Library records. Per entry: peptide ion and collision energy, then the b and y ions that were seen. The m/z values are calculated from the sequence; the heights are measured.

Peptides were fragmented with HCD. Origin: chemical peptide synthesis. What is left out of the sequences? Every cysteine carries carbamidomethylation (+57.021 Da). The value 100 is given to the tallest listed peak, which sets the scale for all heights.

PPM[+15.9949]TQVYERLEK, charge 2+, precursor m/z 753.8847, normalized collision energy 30
x:147.113 | ab:13 | ion:y1
x:195.113 | ab:3 | ion:b2
x:276.155 | ab:4 | ion:y2
x:342.148 | ab:4 | ion:b3
x:545.341 | ab:10 | ion:y4
x:559.769 | ab:4 | ion:b9^2
x:656.832 | ab:18 | ion:y10^2
x:670.323 | ab:3 | ion:b6
x:680.832 | ab:27 | ion:b11^2
x:705.358 | ab:100 | ion:y11^2
x:837.446 | ab:24 | ion:y6
x:936.515 | ab:15 | ion:y7
x:1064.573 | ab:5 | ion:y8
x:1165.621 | ab:22 | ion:y9
x:1409.709 | ab:4 | ion:y11

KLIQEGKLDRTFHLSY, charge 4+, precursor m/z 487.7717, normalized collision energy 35
x:182.081 | ab:100 | ion:y1
x:242.186 | ab:7 | ion:b2
x:269.113 | ab:40 | ion:y2
x:355.270 | ab:5 | ion:b3
x:446.238 | ab:3 | ion:y11^3
x:513.303 | ab:2 | ion:b9^2
x:519.256 | ab:2 | ion:y4
x:522.963 | ab:30 | ion:b13^3
x:560.658 | ab:5 | ion:b14^3
x:569.634 | ab:4 | ion:y14^3
x:576.296 | ab:8 | ion:y9^2
x:589.669 | ab:6 | ion:b15^3
x:607.328 | ab:6 | ion:y15^3
x:612.372 | ab:2 | ion:b5
x:640.343 | ab:3 | ion:y10^2
x:668.854 | ab:5 | ion:y11^2
x:715.412 | ab:7 | ion:b12^2
x:733.375 | ab:4 | ion:y12^2
x:783.941 | ab:17 | ion:b13^2
x:797.405 | ab:5 | ion:y13^2

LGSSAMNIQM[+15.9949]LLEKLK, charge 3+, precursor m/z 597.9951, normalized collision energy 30
x:147.113 | ab:12 | ion:y1
x:171.113 | ab:39 | ion:b2
x:258.145 | ab:9 | ion:b3
x:260.197 | ab:11 | ion:y2
x:388.292 | ab:11 | ion:y3
x:517.334 | ab:9 | ion:y4
x:623.365 | ab:11 | ion:y10^2
x:630.419 | ab:12 | ion:y5
x:661.297 | ab:3 | ion:b7
x:688.886 | ab:28 | ion:y11^2
x:724.404 | ab:28 | ion:y12^2
x:743.503 | ab:8 | ion:y6
x:767.920 | ab:37 | ion:y13^2
x:811.436 | ab:58 | ion:y14^2
x:839.947 | ab:100 | ion:y15^2
x:890.538 | ab:9 | ion:y7
x:1018.597 | ab:15 | ion:y8
x:1131.681 | ab:2 | ion:y9
x:1245.724 | ab:9 | ion:y10
x:1376.764 | ab:2 | ion:y11

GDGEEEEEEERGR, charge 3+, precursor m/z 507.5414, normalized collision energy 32
x:173.056 | ab:23 | ion:b2
x:175.119 | ab:2 | ion:y1
x:194.624 | ab:1 | ion:y3^2
x:230.077 | ab:7 | ion:b3
x:232.140 | ab:3 | ion:y2
x:259.146 | ab:5 | ion:y4^2
x:323.667 | ab:4 | ion:y5^2
x:359.120 | ab:2 | ion:b4
x:388.188 | ab:9 | ion:y6^2
x:388.242 | ab:3 | ion:y3
x:452.710 | ab:26 | ion:y7^2
x:517.231 | ab:51 | ion:y8^2
x:581.752 | ab:100 | ion:y9^2
x:646.273 | ab:41 | ion:y10^2
x:674.784 | ab:69 | ion:y11^2
x:732.298 | ab:2 | ion:y12^2

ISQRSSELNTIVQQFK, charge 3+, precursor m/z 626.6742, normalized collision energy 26
x:147.113 | ab:6 | ion:y1
x:201.123 | ab:6 | ion:b2
x:294.181 | ab:5 | ion:y2
x:325.187 | ab:3 | ion:y5^2
x:329.182 | ab:1 | ion:b3
x:381.729 | ab:4 | ion:y6^2
x:394.698 | ab:6 | ion:b7^2
x:422.240 | ab:7 | ion:y3
x:432.253 | ab:3 | ion:y7^2
x:451.241 | ab:8 | ion:b8^2
x:485.283 | ab:2 | ion:b4
x:508.262 | ab:16 | ion:b9^2
x:550.298 | ab:35 | ion:y4
x:558.786 | ab:30 | ion:b10^2
x:615.328 | ab:12 | ion:b11^2
x:649.367 | ab:100 | ion:y5
x:659.347 | ab:3 | ion:b6
x:762.451 | ab:34 | ion:y6
x:788.390 | ab:37 | ion:b7
x:839.450 | ab:6 | ion:y14^2
x:863.499 | ab:22 | ion:y7
x:866.455 | ab:2 | ion:b15^2
x:882.966 | ab:13 | ion:y15^2
x:901.474 | ab:28 | ion:b8
x:977.541 | ab:16 | ion:y8
x:1015.517 | ab:13 | ion:b9
x:1116.564 | ab:12 | ion:b10
x:1229.648 | ab:4 | ion:b11